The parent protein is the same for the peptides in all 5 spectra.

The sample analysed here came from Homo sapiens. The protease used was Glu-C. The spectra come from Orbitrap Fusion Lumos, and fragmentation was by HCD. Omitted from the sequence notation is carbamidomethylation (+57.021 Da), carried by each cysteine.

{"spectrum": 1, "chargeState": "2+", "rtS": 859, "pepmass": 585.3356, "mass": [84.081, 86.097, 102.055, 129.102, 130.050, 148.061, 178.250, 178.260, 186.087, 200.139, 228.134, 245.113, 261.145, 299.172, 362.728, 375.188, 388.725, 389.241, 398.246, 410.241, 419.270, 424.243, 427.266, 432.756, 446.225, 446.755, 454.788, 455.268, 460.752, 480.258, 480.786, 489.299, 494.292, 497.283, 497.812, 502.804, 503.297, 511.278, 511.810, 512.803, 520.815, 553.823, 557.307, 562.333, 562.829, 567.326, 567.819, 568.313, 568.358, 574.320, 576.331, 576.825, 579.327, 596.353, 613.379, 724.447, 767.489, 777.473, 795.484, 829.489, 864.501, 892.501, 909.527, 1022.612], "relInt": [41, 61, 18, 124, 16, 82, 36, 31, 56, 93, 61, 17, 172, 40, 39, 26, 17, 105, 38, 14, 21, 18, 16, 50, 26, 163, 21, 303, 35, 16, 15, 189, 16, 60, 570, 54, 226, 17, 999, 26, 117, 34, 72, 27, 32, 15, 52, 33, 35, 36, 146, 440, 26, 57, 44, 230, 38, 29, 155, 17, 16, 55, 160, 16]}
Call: [Gln->pyro-Glu]-QTKRVKANLE
Posterior probability: 0.99
Fragment ions:
84.081: Imm-K-NH3
86.097: Imm-L/I
102.055: Imm-E
130.050: y1-H2O
148.061: y1
186.087: int(AN)
200.139: int(KA)
228.134: int(NL)
261.145: y2
299.172: int(ANL)
362.728: b6++
375.188: y3
389.241: b7-H2O++
398.246: b7++
427.266: int(KANL)
446.225: y4
446.755: b8-NH3++
455.268: b8++
480.258: b4-NH3
497.283: b4
502.804: b9-H2O++
503.297: b9-NH3++
511.810: b9++
520.815: y9-H2O++
568.358: a5
574.320: y5
576.331: precursor-H2O++
576.825: precursor-NH3++
579.327: b5-NH3
596.353: b5
724.447: b6
767.489: a7
777.473: b7-H2O
795.484: b7
829.489: y7
892.501: b8-NH3
909.527: b8
1022.612: b9

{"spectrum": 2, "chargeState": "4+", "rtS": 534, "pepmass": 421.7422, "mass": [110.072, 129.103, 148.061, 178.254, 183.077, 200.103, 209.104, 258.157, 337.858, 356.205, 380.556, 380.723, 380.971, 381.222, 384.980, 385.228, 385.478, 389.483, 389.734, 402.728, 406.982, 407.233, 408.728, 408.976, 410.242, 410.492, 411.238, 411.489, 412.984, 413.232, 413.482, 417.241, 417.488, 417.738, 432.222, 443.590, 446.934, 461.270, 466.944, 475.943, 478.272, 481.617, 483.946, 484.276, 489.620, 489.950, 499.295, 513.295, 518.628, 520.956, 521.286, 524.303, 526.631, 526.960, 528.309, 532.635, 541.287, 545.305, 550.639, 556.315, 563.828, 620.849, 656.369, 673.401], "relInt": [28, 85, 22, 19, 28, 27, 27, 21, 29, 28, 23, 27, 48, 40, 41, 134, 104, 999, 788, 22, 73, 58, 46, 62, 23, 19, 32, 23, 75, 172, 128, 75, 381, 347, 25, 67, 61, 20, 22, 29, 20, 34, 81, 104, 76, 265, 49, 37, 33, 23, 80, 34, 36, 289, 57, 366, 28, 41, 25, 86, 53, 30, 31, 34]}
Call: AQRANASRRKLQRE
Posterior probability: 0.99
Fragment ions:
148.061: y1
183.077: b2-NH3
200.103: b2
337.858: b9+++
356.205: b3
380.556: b10+++
417.241: precursor-H2O++++
417.488: precursor-NH3++++
417.738: precursor-NH3++++ 13C
432.222: y3
443.590: y11+++
528.309: y8-NH3++
541.287: b5
545.305: y4
563.828: y9-NH3++
620.849: y10-NH3++
656.369: y5-NH3
673.401: y5

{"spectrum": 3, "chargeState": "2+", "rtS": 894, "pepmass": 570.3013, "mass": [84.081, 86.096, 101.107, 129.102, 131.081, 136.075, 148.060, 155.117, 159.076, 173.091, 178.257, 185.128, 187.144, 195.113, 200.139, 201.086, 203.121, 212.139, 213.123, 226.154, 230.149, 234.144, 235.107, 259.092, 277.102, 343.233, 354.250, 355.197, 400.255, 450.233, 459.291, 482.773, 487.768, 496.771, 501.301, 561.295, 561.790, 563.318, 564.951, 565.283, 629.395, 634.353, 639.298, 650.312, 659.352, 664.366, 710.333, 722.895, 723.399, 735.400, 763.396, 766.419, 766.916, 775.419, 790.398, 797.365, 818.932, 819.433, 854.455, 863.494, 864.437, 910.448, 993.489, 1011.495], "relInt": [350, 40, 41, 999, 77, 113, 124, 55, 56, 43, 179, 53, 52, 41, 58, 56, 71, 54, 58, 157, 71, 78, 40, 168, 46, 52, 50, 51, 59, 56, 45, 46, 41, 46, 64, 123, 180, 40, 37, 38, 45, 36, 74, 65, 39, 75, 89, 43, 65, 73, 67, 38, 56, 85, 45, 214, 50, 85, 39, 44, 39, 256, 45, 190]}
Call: KTISAKYAEE
Posterior probability: 0.99
Fragment ions:
84.081: Imm-K-NH3
86.096: Imm-L/I
101.107: a1
136.075: Imm-Y
148.060: y1
212.139: b2-H2O
213.123: b2-NH3
230.149: b2
259.092: y2-H2O
277.102: y2
343.233: b3
400.255: int(ISAK)
450.233: int(SAKY)
487.768: b9-H2O++
496.771: b9++
501.301: b5
561.295: precursor-H2O++
561.790: precursor-NH3++
629.395: b6
639.298: y5
710.333: y6
797.365: y7
863.494: b8
910.448: y8
993.489: y9-H2O
1011.495: y9

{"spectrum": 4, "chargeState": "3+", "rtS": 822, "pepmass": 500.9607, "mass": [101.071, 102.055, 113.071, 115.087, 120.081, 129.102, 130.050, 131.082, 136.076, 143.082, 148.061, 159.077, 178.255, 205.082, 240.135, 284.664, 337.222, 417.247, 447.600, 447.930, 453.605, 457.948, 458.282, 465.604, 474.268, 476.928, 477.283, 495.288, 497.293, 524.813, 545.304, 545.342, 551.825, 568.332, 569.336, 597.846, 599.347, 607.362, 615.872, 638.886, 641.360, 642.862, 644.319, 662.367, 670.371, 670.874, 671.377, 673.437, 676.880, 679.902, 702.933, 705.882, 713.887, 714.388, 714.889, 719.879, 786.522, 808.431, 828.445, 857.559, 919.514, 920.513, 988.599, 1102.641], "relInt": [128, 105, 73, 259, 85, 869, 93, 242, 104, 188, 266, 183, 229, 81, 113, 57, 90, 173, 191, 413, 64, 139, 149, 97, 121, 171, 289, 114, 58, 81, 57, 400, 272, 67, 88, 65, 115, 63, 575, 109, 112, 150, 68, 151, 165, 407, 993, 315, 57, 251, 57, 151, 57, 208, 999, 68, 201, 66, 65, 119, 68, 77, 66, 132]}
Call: AAQKNMALKKIRE
Posterior probability: 0.99
Fragment ions:
101.071: Imm-Q
102.055: Imm-E
115.087: a2
130.050: y1-H2O
143.082: b2
148.061: y1
337.222: y5++
417.247: y3
453.605: y11+++
477.283: y12+++
495.288: precursor-NH3+++
545.342: y4
551.825: y9++
607.362: y10-NH3++
615.872: y10++
644.319: b6
673.437: y5
679.902: y11++
786.522: y6
828.445: b8
857.559: y7
988.599: y8
1102.641: y9

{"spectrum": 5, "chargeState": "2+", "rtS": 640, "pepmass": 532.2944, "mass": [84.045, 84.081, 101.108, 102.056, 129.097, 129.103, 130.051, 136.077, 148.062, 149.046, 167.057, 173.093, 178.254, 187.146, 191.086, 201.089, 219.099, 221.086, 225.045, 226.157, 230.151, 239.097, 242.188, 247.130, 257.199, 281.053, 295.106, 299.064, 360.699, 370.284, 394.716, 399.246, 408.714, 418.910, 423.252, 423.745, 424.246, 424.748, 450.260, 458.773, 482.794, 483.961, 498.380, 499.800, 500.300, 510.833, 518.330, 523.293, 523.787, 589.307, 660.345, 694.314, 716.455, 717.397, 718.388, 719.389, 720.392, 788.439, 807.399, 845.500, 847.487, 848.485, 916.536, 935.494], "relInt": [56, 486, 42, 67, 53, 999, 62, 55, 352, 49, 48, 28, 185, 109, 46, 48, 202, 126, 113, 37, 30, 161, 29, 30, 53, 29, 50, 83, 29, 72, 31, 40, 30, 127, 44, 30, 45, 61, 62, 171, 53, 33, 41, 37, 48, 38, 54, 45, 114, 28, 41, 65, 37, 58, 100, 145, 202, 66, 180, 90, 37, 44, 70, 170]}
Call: KKLKSMEAE
Posterior probability: 0.99
Fragment ions:
84.045: Imm-E-H2O
84.081: Imm-K-NH3
101.108: a1
102.056: Imm-E
130.051: y1-H2O
148.062: y1
201.089: y2-H2O
219.099: y2
257.199: b2
370.284: b3
423.252: b7++
450.260: b8-NH3++
458.773: b8++
498.380: b4
523.293: precursor-H2O++
523.787: precursor-NH3++
694.314: y6
716.455: b6
807.399: y7
845.500: b7
916.536: b8
935.494: y8

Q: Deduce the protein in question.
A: Myosin-9 (MYH9, P35579).